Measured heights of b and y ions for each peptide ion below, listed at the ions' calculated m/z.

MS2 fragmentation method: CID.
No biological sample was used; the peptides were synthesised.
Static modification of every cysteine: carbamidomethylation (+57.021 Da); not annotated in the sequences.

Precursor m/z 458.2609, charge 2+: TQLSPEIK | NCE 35
147.113 1 y1
230.114 39 b2
260.197 8 y2
287.166 1 y5 2+
343.198 12 b3
389.239 1 y3
407.737 8 y7 2+
430.230 5 b4
486.292 6 y4
527.282 1 b5
573.324 28 y5
656.325 6 b6
686.408 100 y6
769.409 1 b7
814.467 1 y7

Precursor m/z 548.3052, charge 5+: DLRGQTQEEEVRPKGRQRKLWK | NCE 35
167.100 1 y2 2+
192.129 1 y4 3+
193.113 2 b3 2+
229.118 13 b2
244.162 1 y5 3+
285.653 11 b5 2+
286.848 3 y6 3+
333.192 1 y2
336.177 53 b6 2+
357.889 1 y8 3+
385.219 20 b3
400.206 23 b7 2+
400.588 23 y9 3+
429.769 3 y6 2+
432.939 7 y10 3+
442.241 13 b4
446.276 1 y3
464.728 19 b8 2+
481.239 35 b12 3+
507.820 2 y7 2+
513.590 87 b13 3+
529.249 20 b9 2+
536.330 44 y8 2+
556.288 7 b14 3+
561.009 80 y13 3+
570.299 100 b5
574.371 5 y4
575.296 5 b15 3+
593.770 9 b10 2+
600.378 2 y9 2+
627.329 13 b16 3+
643.305 12 b11 2+
648.904 93 y10 2+
671.347 38 b6
722.049 3 b18 3+
730.472 2 y5
766.093 2 y18 3+
785.100 4 y19 3+
799.406 11 b7
802.442 1 b20 3+
841.010 1 y13 2+
858.531 1 y6
862.440 1 b15 2+
874.828 1 y21 3+
905.532 1 y14 2+
928.448 7 b8
940.490 1 b16 2+
1004.520 1 b17 2+
1057.491 1 b9
1186.533 1 b10

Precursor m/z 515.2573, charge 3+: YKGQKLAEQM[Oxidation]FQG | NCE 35
175.097 1 b3 2+
204.098 3 y2
239.126 1 b4 2+
292.166 1 b2
303.174 1 b5 2+
349.187 1 b3
351.166 2 y3
359.716 2 b6 2+
395.235 7 b7 2+
459.756 6 b8 2+
477.246 13 b4
498.202 14 y4
523.785 6 b9 2+
597.303 38 b10 2+
605.341 1 b5
626.260 1 y5
670.837 100 b11 2+
718.425 1 b6
734.866 18 b12 2+
755.303 1 y6
789.462 1 b7
826.340 1 y7
918.504 1 b8
939.424 1 y8
1046.563 1 b9
1252.599 1 y11

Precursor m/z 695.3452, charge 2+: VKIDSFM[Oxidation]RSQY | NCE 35
228.171 16 b2
272.160 2 b5 2+
310.140 2 y2
341.255 17 b3
397.172 2 y3
419.212 1 b7 2+
424.192 1 y6 2+
456.282 33 b4
467.708 2 y7 2+
497.263 5 b8 2+
525.221 3 y8 2+
540.779 6 b9 2+
543.314 5 b5
553.273 18 y4
581.763 12 y9 2+
604.808 96 b10 2+
645.811 49 y10 2+
690.382 1 b6
700.308 2 y5
837.417 8 b7
847.377 20 y6
934.409 82 y7
993.519 10 b8
1049.436 75 y8
1080.551 13 b9
1162.520 100 y9
1208.609 2 b10
1290.615 1 y10

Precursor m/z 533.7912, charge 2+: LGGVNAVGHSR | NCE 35
171.113 3 b2
175.119 4 y1
228.134 14 b3
262.151 15 y2
278.154 1 y5 2+
313.672 1 y6 2+
327.203 7 b4
370.694 9 y7 2+
399.210 18 y3
403.219 1 b9 2+
420.228 10 y8 2+
441.246 7 b5
446.735 1 b10 2+
448.738 47 y9 2+
456.231 100 y4
477.249 42 y10 2+
512.283 15 b6
555.300 65 y5
611.351 13 b7
626.337 37 y6
668.373 2 b8
740.380 88 y7
805.432 16 b9
839.448 3 y8
892.464 6 b10
896.470 4 y9
953.491 4 y10

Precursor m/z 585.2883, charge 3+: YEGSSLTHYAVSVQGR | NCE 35
175.119 1 y1
230.137 3 y4 2+
232.140 5 y2
273.653 2 y5 2+
293.113 97 b2
323.188 6 y6 2+
350.135 9 b3
360.199 26 y3
437.167 7 b4
438.198 6 b8 2+
440.238 3 y8 2+
459.267 24 y4
508.767 9 y9 2+
519.730 13 b9 2+
546.299 100 y5
555.249 38 b10 2+
559.291 22 y10 2+
604.783 28 b11 2+
637.283 3 b6
645.368 51 y6
648.299 17 b12 2+
659.349 52 y12 2+
697.833 11 b13 2+
702.865 34 y13 2+
716.405 25 y7
738.330 1 b7
761.862 7 b14 2+
790.373 1 b15 2+
795.897 83 y15 2+
875.389 6 b8
879.468 12 y8
1016.527 2 y9
1038.453 1 b9
1109.490 8 b10
1117.575 1 y10
1208.558 5 b11
1230.659 1 y11
1295.590 1 b12
1394.659 1 b13

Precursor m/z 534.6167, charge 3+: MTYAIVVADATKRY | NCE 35
169.595 1 y2 2+
182.081 6 y1
233.095 10 b2
284.166 1 y4 2+
319.685 1 y5 2+
338.182 3 y2
377.198 1 y6 2+
396.159 2 b3
412.717 3 y7 2+
462.251 3 y8 2+
466.277 1 y3
467.196 4 b4
511.785 18 y9 2+
568.327 13 y10 2+
580.280 2 b5
603.846 20 y11 2+
638.362 3 y5
679.348 1 b6
685.377 100 y12 2+
710.884 9 b13 2+
735.901 54 y13 2+
753.389 1 y6
778.417 1 b7
824.426 1 y7
849.454 1 b8
923.495 1 y8
964.481 1 b9
1022.563 1 y9
1135.647 1 y10

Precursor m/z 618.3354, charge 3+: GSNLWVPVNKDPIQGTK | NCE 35
217.124 1 y4 2+
248.160 1 y2
259.104 3 b3
305.182 1 y3
322.192 1 y6 2+
372.188 9 b4
379.706 1 y7 2+
433.241 1 y4
443.753 1 y8 2+
500.775 1 y9 2+
546.325 1 y5
548.301 1 b10 2+
550.309 1 y10 2+
558.267 7 b5
598.835 26 y11 2+
605.814 7 b11 2+
643.377 5 y6
648.370 41 y12 2+
654.341 1 b12 2+
657.336 4 b6
710.883 1 b13 2+
741.409 100 y13 2+
754.388 1 b7
758.404 2 y7
774.912 1 b14 2+
797.951 13 y14 2+
803.423 1 b15 2+
853.457 1 b8
853.947 1 b16 2+
854.973 4 y15 2+
886.499 1 y8
898.489 1 y16 2+
967.500 1 b9
1000.542 1 y9
1095.595 1 b10
1099.611 1 y10
1196.663 1 y11
1210.621 1 b11

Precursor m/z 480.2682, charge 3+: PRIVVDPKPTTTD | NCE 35
233.660 1 b4 2+
235.092 5 y2
254.161 1 b2
283.195 1 b5 2+
331.671 1 y6 2+
336.140 1 y3
340.708 13 b6 2+
367.245 1 b3
380.198 9 y7 2+
389.235 1 b7 2+
437.188 1 y4
437.711 2 y8 2+
453.282 4 b8 2+
466.314 2 b4
487.245 1 y9 2+
534.241 2 y5
552.332 2 b10 2+
565.382 3 b5
593.322 1 y11 2+
602.856 25 b11 2+
653.380 100 b12 2+
662.336 1 y6
671.372 1 y12 2+
680.409 11 b6
759.388 4 y7
777.462 1 b7
874.415 1 y8
905.557 1 b8
973.484 1 y9

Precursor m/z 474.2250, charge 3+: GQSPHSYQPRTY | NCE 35
182.081 1 y1
186.087 20 b2
268.645 4 y4 2+
273.119 3 b3
283.129 1 y2
297.635 1 b6 2+
332.674 1 y5 2+
370.172 3 b4
379.167 2 b7 2+
414.206 1 y6 2+
439.230 1 y3
443.196 13 b8 2+
457.722 4 y7 2+
507.231 1 b5
526.251 21 y8 2+
536.283 32 y4
574.778 32 y9 2+
594.263 1 b6
618.294 100 y10 2+
620.297 3 b11 2+
664.341 4 y5
757.326 1 b7
827.405 1 y6
885.385 1 b8
914.437 1 y7